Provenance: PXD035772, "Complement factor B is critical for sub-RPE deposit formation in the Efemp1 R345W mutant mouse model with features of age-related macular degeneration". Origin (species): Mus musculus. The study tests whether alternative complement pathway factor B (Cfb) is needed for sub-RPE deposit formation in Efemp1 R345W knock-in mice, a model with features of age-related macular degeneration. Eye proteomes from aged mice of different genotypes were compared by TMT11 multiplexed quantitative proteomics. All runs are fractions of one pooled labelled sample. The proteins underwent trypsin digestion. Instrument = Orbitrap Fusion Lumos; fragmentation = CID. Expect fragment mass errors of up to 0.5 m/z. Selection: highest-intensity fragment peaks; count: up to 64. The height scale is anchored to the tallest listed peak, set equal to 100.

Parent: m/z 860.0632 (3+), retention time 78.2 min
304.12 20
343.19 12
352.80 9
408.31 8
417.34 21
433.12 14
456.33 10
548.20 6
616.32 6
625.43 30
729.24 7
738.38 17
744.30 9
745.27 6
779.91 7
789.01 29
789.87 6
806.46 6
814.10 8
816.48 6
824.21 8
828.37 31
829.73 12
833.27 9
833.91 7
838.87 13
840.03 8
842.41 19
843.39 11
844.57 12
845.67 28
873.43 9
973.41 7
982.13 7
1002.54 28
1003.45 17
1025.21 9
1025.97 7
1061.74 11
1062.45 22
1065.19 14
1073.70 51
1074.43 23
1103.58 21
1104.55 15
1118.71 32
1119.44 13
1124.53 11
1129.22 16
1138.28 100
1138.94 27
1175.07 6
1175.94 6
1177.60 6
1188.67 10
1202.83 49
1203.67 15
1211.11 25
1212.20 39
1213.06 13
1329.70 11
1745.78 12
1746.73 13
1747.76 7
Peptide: (tmt)-LLC(cam)QEETPEATEDERDEER
Confidence: confident, 99%
Modifications: a TMT 6/10/11-plex tag on the N-terminus and carbamidomethylation on C3 | Elemental formula: C101[13C]4H169N28[15N]O44S | Backbone bonds with an ion: 13 of 18 | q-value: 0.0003 | From protein: RNA N(6)-adenosine-methyltransferase METTL16 (Mettl16, Q9CQG2) | Protein positions: 453-471 | Taxon: Mus musculus | Precursor neutral mass: 2577.168 Da | Stretches of unproven order: P8-E9, A10-D13
What each peak is: y2 (304.12), b1 (343.19), y5++ (352.80), y6++ or y10+++ (417.34), y3 (433.12), b2 (456.33), y4 (548.20), b3 (616.32), y10++ (625.43), y12-H2O++ (729.24), y12++ (738.38), b4 (744.30), y13-H2O++ (779.91), y13++ (789.01), y6 (833.27), y14-H2O++ (844.57), b5 or b13++ (873.43), y16++ (982.13), b6 (1002.54), b6 isotope (1003.45), y17++ (1061.74), b16++ (1073.70), b7 (1103.58), b7 isotope (1104.55), y18++ (1118.71), b17-H2O++ (1129.22), b17++ (1138.28), b18++ (1202.83), b9 (1329.70), b13 (1745.78), b13 isotope (1746.73)